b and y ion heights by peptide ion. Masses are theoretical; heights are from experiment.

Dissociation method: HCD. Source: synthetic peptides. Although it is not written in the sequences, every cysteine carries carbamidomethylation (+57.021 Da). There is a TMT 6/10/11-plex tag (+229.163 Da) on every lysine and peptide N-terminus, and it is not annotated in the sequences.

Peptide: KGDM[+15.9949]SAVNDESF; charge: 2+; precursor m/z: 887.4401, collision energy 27
166.086 50 y1
253.118 80 y2
382.161 20 y3
532.794 160 b6^2
582.328 310 b7^2
587.428 90 b1
611.231 50 y5
639.350 220 b8^2
644.450 10 b2
696.863 999 b9^2
710.299 30 y6
759.477 250 b3
761.385 959 b10^2
804.901 649 b11^2
906.512 30 b4
993.544 20 b5
1015.404 40 y9
1064.581 80 b6
1163.649 110 b7
1277.692 30 b8

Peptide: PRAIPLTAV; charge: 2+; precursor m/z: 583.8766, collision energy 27
118.086 40 y1
189.123 170 y2
290.171 80 y3
334.226 30 b4^2
382.753 50 b5^2
439.295 130 b6^2
489.819 629 b7^2
500.308 130 y5
525.337 999 b8^2
667.445 160 b4
877.582 150 b6
978.630 150 b7
1049.667 30 b8

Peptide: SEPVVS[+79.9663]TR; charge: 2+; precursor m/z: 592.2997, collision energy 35
175.119 609 y1
276.167 619 y2
317.202 230 b1
446.245 999 b2
642.366 569 b4
741.434 140 b5